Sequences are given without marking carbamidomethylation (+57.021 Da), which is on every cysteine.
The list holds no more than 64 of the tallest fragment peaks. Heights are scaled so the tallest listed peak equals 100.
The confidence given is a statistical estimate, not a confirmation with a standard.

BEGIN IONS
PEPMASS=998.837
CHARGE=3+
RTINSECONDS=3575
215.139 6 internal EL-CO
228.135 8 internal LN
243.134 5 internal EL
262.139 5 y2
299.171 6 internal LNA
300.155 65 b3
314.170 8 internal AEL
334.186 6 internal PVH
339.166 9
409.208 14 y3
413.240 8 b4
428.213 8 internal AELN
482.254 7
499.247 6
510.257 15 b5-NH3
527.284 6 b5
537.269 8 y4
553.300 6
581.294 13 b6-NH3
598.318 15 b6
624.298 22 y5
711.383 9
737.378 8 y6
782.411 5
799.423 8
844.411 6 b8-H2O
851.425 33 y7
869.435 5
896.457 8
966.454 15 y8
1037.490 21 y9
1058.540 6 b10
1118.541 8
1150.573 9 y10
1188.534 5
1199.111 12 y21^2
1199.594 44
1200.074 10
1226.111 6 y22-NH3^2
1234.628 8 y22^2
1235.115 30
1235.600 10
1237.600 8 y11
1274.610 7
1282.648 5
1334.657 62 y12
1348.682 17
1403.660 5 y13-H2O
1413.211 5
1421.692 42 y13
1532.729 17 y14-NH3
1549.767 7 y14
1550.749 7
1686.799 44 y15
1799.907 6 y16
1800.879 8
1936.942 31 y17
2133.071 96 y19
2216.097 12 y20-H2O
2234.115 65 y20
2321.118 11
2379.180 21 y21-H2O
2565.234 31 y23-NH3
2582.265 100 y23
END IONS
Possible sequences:
1. VAELNAYTPVHIHQSPSLADNLSQFDK (prob. 99%)
Molecular formula: C133H204N36O43
Intensity explained: 79%
Backbone bonds with an ion: 22 of 26
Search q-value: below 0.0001
Measured neutral mass: 2993.489 Da
Residues whose order the peaks leave open: V1-E3, P9-V10, D26-K27

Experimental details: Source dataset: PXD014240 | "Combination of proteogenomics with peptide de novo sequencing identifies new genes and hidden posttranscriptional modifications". The material is from Sordaria macrospora. The sample: strain: R19027 (wild type); genotype: wild type; genome: PRJNA391581; material: mycelium; time: 7 days; medium: BMM liquid medium; method: trypsin digestion, pH 8. Proteins were subjected to digestion with trypsin.